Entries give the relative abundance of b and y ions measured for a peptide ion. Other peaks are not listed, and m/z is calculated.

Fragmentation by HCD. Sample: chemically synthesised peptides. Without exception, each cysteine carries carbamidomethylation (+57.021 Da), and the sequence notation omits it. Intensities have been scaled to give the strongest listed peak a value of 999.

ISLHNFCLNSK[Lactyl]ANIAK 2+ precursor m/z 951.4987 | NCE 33
147.11	87	y1+
201.12	74	b2+
218.15	30	y2+
314.21	34	b3+
445.28	28	y4+
794.90	59	y13++
803.46	999	y7+

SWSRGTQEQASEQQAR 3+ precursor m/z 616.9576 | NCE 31
175.12	90	y1+
246.16	110	y2+
251.64	10	y4++
274.12	290	b2+
359.68	40	y6++
374.21	140	y3+
402.19	50	b7++
466.71	160	b8++
502.27	340	y4+
517.25	50	b4+
530.74	80	b9++
566.26	110	b10++
574.27	30	b5+
631.32	320	y5+
675.32	120	b6+
718.35	999	y6+
744.86	10	y13++
788.38	460	y14++
789.38	909	y7+
803.38	380	b7+
881.42	10	y15++
917.44	190	y8+
932.42	340	b8+
1046.49	70	y9+
1060.48	90	b9+
1131.52	70	b10+
1218.55	10	b11+

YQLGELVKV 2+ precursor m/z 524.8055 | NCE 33
118.09	40	y1+
246.18	679	y2+
292.13	999	b2+
345.25	140	y3+
405.21	70	b3+
458.33	100	y4+
644.40	500	y6+
704.36	50	b6+
757.48	939	y7+
885.54	130	y8+

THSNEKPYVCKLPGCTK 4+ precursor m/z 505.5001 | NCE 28
147.11	30	y1+
239.11	210	b2+
281.64	280	y5++
326.15	30	b3+
338.18	50	y6++
349.17	30	b6++
397.69	10	b7++
408.19	30	y3+
440.19	40	b4+
441.56	90	y11+++
465.21	70	y4+
479.22	40	b8++
486.58	240	b12+++
528.76	50	b9++
531.78	40	y9++
562.27	999	y5+
565.28	10	y14+++
569.23	120	b5+
594.30	140	y15+++
608.77	120	b10++
613.31	60	y10++
639.98	20	y16+++
661.83	260	y11++
672.82	150	b11++
675.35	70	y6+
697.33	50	b6+
729.36	50	b12++
803.44	20	y7+
963.48	30	y8+
1056.51	20	b9+

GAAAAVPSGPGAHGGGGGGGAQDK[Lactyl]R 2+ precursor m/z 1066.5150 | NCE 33
175.12	67	y1+
200.10	134	b3+
271.14	999	b4+
342.18	729	b5+
441.25	114	b6+
689.36	111	y5+
754.35	769	y17++
1296.60	78	y14+
1514.71	113	b21+

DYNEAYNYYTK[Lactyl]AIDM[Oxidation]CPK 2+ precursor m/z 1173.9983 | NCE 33
147.11	859	y1+
244.17	744	y2+
279.10	624	b2+
393.14	542	b3+
522.18	999	b4+
593.22	528	b5+

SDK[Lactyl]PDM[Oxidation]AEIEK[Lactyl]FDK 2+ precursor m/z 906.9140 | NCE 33
147.11	999	y1+
262.14	619	y2+
409.21	661	y3+
609.32	423	y4+
738.37	397	y5+
1051.53	273	y8+

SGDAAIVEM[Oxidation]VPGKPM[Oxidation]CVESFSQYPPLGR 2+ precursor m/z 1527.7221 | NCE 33
175.12	228	y1+
260.09	137	b3+
402.16	505	b5+
515.25	435	b6+
539.33	920	y5+
614.31	151	b7+
702.39	999	y6+

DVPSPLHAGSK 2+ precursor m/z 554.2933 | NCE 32
147.11	30	y1+
215.10	110	b2+
234.14	10	y2+
291.17	30	y3+
312.16	10	b3+
355.20	460	y7++
362.20	60	y4+
398.72	130	y8++
447.25	999	y9++
496.78	20	y10++
499.26	130	y5+
612.35	50	y6+
709.40	809	y7+
796.43	260	y8+
893.48	519	y9+

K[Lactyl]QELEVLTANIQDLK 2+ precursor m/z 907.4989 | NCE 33
147.11	192	y1+
260.20	185	y2+
329.18	999	b2+
375.22	152	y3+
451.75	23	y8++
458.22	909	b3+
503.28	266	y4+
571.31	179	b4+
616.37	190	y5+
700.35	152	b5+
730.41	241	y6+
799.42	72	b6+
801.45	251	y7+
902.49	480	y8+
1015.58	685	y9+
1114.65	578	y10+
1243.69	432	y11+
1356.77	315	y12+
1485.82	420	y13+
1613.87	35	y14+

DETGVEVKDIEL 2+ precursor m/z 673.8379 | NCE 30
132.10	510	y1+
245.08	999	b2+
261.14	143	y2+
346.12	245	b3+
403.15	285	b4+
472.77	31	y8++
502.21	184	b5+
551.80	31	y10++
617.35	347	y5+
631.26	163	b6+
716.42	245	y6+
730.33	102	b7+
845.46	469	y7+
858.42	31	b8+
944.53	112	y8+
973.45	530	b9+
1001.55	255	y9+
1086.53	357	b10+
1102.60	184	y10+
1215.57	204	b11+